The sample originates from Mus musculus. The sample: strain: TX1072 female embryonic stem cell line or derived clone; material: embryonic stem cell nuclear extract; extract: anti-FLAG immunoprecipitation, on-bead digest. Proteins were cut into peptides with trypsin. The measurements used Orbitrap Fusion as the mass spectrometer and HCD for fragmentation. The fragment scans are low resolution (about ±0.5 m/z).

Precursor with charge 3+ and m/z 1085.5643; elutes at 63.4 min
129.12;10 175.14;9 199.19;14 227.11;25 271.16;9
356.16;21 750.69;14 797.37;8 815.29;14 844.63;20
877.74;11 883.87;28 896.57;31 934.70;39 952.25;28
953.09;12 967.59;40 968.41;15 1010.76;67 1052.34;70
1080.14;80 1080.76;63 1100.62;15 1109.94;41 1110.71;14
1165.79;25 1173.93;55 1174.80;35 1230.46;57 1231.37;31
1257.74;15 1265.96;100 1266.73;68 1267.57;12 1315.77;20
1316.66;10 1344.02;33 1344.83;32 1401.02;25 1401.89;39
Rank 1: LLEVNGVALQDAEHHEAVEALRGAGAAVQMR (prob. 90%)
Monoisotopic mass: 3253.6626 Da; Error: +2.6 ppm; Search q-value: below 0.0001; Species: Mus musculus; Measured neutral mass: 3253.671 Da; Residues the ladder does not order: G6-V7, A12-E13, A17-M30
Assigned peaks: 175.14: y1+ +R, 750.69: y15++, 815.29: y16++ +E, 883.87: y17++ +H, 952.25: y18++ +H, 1052.34: y20++ +AE, 1109.94: y21++ +D, 1173.93: y22++ +Q, 1230.46: y23++ +L, 1265.96: y24++ +A, 1344.02: y26++ +GV, 896.57: y26+++, 1401.02: y27++ +N, 967.59: y28+++ +V, 227.11: b2+ +LL, 356.16: b3+ +E, 1100.62: y21-H2O++, 199.19: a2+